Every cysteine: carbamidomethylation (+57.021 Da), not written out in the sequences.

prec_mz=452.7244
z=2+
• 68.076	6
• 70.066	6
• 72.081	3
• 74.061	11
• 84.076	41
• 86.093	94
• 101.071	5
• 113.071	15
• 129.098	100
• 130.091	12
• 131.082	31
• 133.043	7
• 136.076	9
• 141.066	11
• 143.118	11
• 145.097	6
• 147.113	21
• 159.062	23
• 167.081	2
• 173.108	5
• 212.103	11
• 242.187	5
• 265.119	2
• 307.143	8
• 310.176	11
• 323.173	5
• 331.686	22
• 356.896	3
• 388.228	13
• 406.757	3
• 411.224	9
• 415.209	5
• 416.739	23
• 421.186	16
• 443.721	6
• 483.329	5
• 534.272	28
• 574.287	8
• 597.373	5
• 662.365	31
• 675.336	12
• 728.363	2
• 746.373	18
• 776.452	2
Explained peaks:
| m/z | ion |
|---|---|
| 147.113 | y1 +K |
| 310.176 | y2 +Y |
| 411.224 | y3 +T |
| 574.287 | y4 +Y |
| 675.336 | y5 +T |
| 746.373 | y6 +A |
| 728.363 | y6-H2O |
| 415.209 | y7-H2O(2+) |
| 141.066 | b2-H2O |
| 212.103 | b3-H2O |
| 131.082 | a2 |
| 443.721 | precursor-H2O(2+) |
| 74.061 | imm(T) |
| 136.076 | imm(Y) |
Peptide candidates:
- GTATYTYK [99%]
Modified residues: none
Precursor error: +0.5 ppm
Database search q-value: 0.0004
Protein match: Vitellogenin-A1 (LOC108714181, A0A1L8GLM1)
Order not fixed by the main ion series: G1-T2

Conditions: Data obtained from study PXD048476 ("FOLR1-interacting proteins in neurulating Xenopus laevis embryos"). The biological material was derived from Xenopus laevis. The proteins were cleaved with trypsin. The peptides were measured on Q Exactive.